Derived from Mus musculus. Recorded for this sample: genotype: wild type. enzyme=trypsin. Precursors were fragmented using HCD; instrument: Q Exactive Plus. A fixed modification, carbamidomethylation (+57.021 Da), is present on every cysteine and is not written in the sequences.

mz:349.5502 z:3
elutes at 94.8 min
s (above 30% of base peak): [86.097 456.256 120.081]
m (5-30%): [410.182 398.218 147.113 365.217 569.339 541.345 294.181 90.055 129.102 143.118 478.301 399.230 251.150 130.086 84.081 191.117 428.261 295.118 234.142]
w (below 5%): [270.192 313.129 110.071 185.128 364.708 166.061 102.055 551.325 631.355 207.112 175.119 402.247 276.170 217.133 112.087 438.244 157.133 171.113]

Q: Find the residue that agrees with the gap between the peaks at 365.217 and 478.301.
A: The residue mass of leucine or isoleucine (L/I) is 113.084, which matches the gap of 113.084.

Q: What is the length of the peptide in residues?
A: Residue count: 9.

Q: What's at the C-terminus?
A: Lysine, written K.

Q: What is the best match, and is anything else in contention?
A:
- RLEGLLAFK [99%]

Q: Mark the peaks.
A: 84.081 K-17 immonium, 86.097 L/I immonium, 102.055 E immonium, 112.087 R-17 immonium, 120.081 F immonium, 129.102 y1-18, 130.086 y1-17, 143.118 int GL-28, 147.113 y1, 157.133 int LA-28, 171.113 int GL, 185.128 int LA, 191.117 b3-18^2, 270.192 b2, 276.170 b5-18^2, 294.181 y2, 365.217 y3, 399.230 b3, 428.261 a4, 438.244 b4-18, 456.256 b4, 478.301 y4, 541.345 a5, 551.325 b5-18, 569.339 b5

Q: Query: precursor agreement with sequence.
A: Using the theoretical m/z of 349.5501, one obtains an error of +0.3 ppm.

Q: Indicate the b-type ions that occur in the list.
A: b2, b3, b4 and b5.

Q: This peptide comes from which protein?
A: Methylglutaconyl-CoA hydratase, mitochondrial (Auh, Q9JLZ3), residues 296 to 304.